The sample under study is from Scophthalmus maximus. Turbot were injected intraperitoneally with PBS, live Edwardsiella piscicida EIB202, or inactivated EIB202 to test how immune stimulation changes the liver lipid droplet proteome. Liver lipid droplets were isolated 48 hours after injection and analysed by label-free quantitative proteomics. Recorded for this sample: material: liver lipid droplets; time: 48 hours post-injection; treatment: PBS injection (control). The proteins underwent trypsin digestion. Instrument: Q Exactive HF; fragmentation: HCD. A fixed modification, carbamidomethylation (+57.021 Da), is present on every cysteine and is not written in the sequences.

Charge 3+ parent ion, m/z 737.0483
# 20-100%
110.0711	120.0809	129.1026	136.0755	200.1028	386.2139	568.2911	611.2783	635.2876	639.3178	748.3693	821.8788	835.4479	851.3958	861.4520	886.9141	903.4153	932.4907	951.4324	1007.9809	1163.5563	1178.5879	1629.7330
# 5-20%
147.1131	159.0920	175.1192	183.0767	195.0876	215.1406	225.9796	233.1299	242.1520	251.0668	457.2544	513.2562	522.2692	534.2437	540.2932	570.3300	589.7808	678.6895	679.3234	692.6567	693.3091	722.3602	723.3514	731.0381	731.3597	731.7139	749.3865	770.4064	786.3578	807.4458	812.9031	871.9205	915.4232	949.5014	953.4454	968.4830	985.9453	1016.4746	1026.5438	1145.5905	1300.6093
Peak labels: [(147.1131, "y1 +K"), (534.2437, "y4 +EEE"), (635.2876, "y5 +T"), (748.3693, "y6 +L"), (861.4520, "y7 +L"), (932.4907, "y8 +A"), (1145.5905, "y10 +NV"), (195.0876, "b2 +GH"), (568.2911, "b5 +IM(ox)I"), (722.3602, "b7 +PG"), (835.4479, "b8 +I"), (949.5014, "b9 +N"), (589.7808, "b11(2+) +DN"), (639.3178, "b12(2+) +V"), (129.1026, "y1-18"), (679.3234, "y12-17(2+)"), (812.9031, "y15-17(2+)"), (540.2932, "a5"), (731.0381, "prec-18(3+)"), (731.3597, "prec-17(3+)"), (611.2783, "int(PGINDN)"), (110.0711, "H immonium")]
Putative IDs:
  GHIM(ox)IPGINDNVALLTEEEK (confidence 0.90)
Modified residues: oxidation on M4
Elemental formula: C95H157N25O33S
Bonds covered: 13 of 19
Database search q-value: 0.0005
Stretches of unproven order: G1-H2, I3-I5, P6-G7